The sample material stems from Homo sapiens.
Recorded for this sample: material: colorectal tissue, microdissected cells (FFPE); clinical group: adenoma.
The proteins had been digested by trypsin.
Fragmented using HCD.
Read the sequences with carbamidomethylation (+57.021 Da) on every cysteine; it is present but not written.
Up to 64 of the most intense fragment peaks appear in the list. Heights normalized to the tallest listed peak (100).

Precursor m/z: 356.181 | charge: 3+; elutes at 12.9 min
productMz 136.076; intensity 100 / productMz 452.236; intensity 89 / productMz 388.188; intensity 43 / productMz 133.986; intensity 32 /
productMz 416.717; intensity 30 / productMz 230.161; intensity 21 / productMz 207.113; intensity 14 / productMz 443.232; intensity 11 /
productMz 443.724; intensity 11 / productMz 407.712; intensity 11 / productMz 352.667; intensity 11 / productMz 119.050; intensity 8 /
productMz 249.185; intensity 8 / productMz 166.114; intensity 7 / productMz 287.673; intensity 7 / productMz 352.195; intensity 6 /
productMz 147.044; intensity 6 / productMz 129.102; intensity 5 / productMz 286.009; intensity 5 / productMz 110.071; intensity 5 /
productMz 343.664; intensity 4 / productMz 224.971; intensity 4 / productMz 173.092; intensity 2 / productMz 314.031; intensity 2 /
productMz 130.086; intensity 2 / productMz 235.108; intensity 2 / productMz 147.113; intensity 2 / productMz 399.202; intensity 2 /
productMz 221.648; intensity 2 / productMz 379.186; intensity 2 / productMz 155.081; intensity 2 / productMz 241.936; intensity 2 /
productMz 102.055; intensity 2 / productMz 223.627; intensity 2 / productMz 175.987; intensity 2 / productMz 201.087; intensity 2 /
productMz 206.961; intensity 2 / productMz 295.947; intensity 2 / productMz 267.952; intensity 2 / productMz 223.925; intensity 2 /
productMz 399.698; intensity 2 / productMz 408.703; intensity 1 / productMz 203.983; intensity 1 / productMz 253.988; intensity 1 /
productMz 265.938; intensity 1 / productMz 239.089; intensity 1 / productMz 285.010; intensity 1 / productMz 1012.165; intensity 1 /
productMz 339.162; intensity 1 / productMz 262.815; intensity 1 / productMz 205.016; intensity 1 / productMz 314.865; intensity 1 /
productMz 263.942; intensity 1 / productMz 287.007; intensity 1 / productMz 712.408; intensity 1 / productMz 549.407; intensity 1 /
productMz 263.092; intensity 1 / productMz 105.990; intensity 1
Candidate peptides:
1. YAEEDRRK [near certain]
PTMs: none
Formula: C44H71N15O16
Monoisotopic mass: 1065.5203 Da
Matched intensity: 65%
Bonds covered: 6 of 7
Organism: Homo sapiens
Neutral mass: 1065.521 Da
Peak labels: 102.055 is E immonium, 129.102 is y1-H2O, 130.086 is y1-NH3, 136.076 is Y immonium, 147.113 is y1, 173.092 is internal AE-CO, 201.087 is internal AE, 207.113 is a2, 221.648 is y3-NH3(2+), 230.161 is y3(2+), 235.108 is b2, 287.673 is y4(2+), 352.195 is y5(2+), 407.712 is y6-H2O(2+), 416.717 is y6(2+), 443.232 is y7-H2O(2+), 443.724 is y7-NH3(2+), 452.236 is y7(2+)